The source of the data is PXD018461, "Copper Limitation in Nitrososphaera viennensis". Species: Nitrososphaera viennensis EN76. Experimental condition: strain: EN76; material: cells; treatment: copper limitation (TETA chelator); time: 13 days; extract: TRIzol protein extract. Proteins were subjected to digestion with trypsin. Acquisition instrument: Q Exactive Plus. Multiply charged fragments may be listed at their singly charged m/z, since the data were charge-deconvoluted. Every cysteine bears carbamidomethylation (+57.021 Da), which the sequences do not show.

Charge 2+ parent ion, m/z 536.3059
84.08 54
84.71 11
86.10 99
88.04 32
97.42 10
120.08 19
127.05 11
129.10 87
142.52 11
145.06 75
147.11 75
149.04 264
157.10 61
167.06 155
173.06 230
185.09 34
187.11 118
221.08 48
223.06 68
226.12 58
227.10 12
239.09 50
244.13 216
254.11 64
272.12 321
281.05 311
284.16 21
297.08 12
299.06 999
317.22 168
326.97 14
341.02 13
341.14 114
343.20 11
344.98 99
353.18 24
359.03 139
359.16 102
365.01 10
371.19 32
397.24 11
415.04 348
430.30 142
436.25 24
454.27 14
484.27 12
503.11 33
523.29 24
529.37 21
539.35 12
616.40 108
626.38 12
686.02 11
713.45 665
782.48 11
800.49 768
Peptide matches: {"DGVSPSVIGLK": "near certain"}
Modifications: none
Chemical formula: C47H82N12O16
Precursor mass error: +0.1 ppm
Matched intensity: 56%
Cleavages seen: 8 of 10
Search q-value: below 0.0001
Species: Nitrososphaera viennensis
Measured neutral mass: 1070.597 Da
Fragment ions:
y8 800.49
y7 713.45
b3 272.12
b2 173.06
a3 244.13
y3 317.22
y4 430.30
internal VS 187.11
b4-H2O 341.14
y6 616.40
b4 359.16
imm(L/I) 86.10
y1-H2O 129.10
y1 147.11
a2 145.06
b3-H2O 254.11
internal GV 157.10
imm(K-NH3) 84.08
internal SP 185.09
internal VSPS 371.19
a1 88.04
internal VSP 284.16
y5 529.37
internal PSVIG 454.27
y8-H2O 782.48